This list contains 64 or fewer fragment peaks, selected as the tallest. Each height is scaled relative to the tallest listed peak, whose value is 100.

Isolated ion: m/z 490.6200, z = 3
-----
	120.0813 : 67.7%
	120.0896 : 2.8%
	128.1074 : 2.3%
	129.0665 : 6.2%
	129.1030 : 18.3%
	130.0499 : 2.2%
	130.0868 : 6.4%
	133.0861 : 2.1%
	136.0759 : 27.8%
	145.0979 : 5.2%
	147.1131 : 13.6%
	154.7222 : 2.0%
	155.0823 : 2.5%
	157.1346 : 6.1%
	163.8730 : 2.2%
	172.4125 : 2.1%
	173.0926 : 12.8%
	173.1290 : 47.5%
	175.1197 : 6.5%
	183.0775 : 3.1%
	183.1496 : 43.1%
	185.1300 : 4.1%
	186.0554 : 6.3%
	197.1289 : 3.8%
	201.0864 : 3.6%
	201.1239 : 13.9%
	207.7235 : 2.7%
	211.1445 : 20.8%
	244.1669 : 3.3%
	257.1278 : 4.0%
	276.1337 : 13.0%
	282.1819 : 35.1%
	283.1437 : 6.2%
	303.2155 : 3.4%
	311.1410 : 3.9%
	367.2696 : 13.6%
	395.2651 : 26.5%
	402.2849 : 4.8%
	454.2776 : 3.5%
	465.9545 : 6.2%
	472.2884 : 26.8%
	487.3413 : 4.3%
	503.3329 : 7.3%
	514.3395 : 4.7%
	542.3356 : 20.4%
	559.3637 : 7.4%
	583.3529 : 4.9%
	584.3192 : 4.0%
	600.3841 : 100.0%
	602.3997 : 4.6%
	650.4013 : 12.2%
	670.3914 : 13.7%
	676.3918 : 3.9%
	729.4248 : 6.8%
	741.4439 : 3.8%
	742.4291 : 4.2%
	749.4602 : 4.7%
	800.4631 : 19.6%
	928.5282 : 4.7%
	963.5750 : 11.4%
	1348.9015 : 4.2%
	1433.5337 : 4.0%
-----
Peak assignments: y(1) +K (147.11) | y(2) +R (303.22) | y(3) +V (402.28) | y(4) +T (503.33) | y(5) +P (600.38) | y(6) +E (729.42) | y(7) +A (800.46) | y(8) +Q (928.53) | b(2) +PL (211.14) | b(3) +A (282.18) | b(4) +I (395.27) | b(5) +F (542.34) | b(6) +Q (670.39) | b(7) +A (741.44) | y(1)-H2O (129.10) | y(1)-NH3 (130.09) | y(5)-NH3 (583.35) | a(2) (183.15) | a(4) (367.27) | a(5) (514.34) | internal LA-CO (157.13) | internal AE-CO (173.09) | internal TV-CO (173.13) | internal AE-H2O (183.08) | internal LA (185.13) | internal AE (201.09) | internal TV (201.12) | internal FQ (276.13) | internal PTVR (454.28) | immonium F (120.08)
Interpretation: PLAIFQAEPTVRK [99%]
Elemental formula: C68H112N18O18 | Monoisotopic mass: 1468.8402 Da | Cleavages seen: 11 of 12 | Protein: DNA polymerase epsilon catalytic subunit A (POLE, Q07864) | Position in protein: 1095-1107 | Taxon: Homo sapiens

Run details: Taxon: Homo sapiens. The sample: strain: HEK293T; material: cells; method: Q Exactive, data-dependent MS/MS. The fragmentation method was HCD.